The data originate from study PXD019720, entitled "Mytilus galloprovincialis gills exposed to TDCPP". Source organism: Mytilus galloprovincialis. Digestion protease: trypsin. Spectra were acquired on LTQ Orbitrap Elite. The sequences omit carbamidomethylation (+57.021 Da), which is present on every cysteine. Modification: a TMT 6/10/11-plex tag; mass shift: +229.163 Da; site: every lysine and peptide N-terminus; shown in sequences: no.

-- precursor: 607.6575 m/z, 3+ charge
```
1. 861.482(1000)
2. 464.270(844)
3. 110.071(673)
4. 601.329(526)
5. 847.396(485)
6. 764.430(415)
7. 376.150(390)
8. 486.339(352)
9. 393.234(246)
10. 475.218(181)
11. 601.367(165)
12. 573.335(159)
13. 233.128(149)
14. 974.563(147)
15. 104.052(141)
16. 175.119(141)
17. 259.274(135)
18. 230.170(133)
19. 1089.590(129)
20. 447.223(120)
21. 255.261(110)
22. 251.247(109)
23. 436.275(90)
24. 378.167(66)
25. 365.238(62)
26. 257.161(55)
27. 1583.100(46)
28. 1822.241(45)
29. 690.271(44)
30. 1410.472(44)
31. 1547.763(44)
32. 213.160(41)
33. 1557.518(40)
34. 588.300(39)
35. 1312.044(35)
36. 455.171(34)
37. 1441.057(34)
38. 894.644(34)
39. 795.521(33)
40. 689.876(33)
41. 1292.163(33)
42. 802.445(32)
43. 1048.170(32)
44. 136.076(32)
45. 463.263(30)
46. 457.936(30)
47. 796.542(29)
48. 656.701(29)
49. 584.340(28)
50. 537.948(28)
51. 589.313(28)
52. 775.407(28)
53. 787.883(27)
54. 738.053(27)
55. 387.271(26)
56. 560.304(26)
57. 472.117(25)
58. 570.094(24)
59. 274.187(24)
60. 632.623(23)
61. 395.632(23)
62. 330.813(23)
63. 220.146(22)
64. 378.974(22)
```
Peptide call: YAHMDIPYDVIVR, 0.99
Mods: only the fixed ones | Molecular formula: C81[13C]4H130N19[15N]O22S | Precursor error: +0.7 ppm | Bond coverage: 12 of 12 | Measured neutral mass: 1819.951 Da | Order taken from the database: none
Matched peaks: imm. M = 104.052, imm. H = 110.071, imm. Y = 136.076, y1 = 175.119, internal VI = 213.160, whole tag = 230.170, y2-NH3 = 257.161, y2 = 274.187, a1 = 365.238, internal PYD = 376.150, internal YDV = 378.167, y3 = 387.271, b1 = 393.234, a2 = 436.275, internal AHMD = 455.171, b2 = 464.270, internal PYDV = 475.218, y4 = 486.339, a3 = 573.335, y5-NH3 = 584.340, internal PYDVI = 588.300, b3 = 601.329, y5 = 601.367, y6 = 764.430, b5 = 847.396, y7 = 861.482, y8 = 974.563, y9 = 1089.590, b11 = 1547.763